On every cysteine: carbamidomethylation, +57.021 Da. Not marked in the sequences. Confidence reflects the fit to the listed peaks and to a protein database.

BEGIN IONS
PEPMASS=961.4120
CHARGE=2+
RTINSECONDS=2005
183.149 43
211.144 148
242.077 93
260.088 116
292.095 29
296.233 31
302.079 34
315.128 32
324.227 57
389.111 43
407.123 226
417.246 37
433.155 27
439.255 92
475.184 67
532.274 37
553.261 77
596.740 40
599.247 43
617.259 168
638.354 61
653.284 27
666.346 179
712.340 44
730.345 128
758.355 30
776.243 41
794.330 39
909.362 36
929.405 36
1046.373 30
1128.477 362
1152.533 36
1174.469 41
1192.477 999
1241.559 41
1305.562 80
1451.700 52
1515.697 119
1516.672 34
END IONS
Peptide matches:
1. DSGM(ox)PLIPADDM(ox)DDAAQK 90%
Modified residues: oxidation on M4 and oxidation on M12 | Formula: C77H124N20O33S2 | Order not shown by the fragments: D1-G3, P5-L6, P8-D10, M12-D13, A15-K18
Annotation:
1192.477 → y11
1128.477 → b11
407.123 → b4
666.346 → b7-CH4SO
617.259 → b6
211.144 → internal PL
730.345 → b7
1515.697 → y14
260.088 → b3
242.077 → b3-H2O
1305.562 → y12
553.261 → b6-CH4SO
324.227 → internal PLI
1451.700 → y14-CH4SO
712.340 → b7-H2O
183.149 → internal PL-CO
599.247 → b6-H2O
389.111 → b4-H2O
1174.469 → y11-H2O
1241.559 → y12-CH4SO
596.740 → y11²⁺
794.330 → y7
417.246 → y4
532.274 → y5
929.405 → precursor-CH4SO²⁺
909.362 → y8
758.355 → y14²⁺
292.095 → internal SGM(ox)
653.284 → y12²⁺

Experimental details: Proteolytic enzyme: trypsin. Fragmentation: HCD.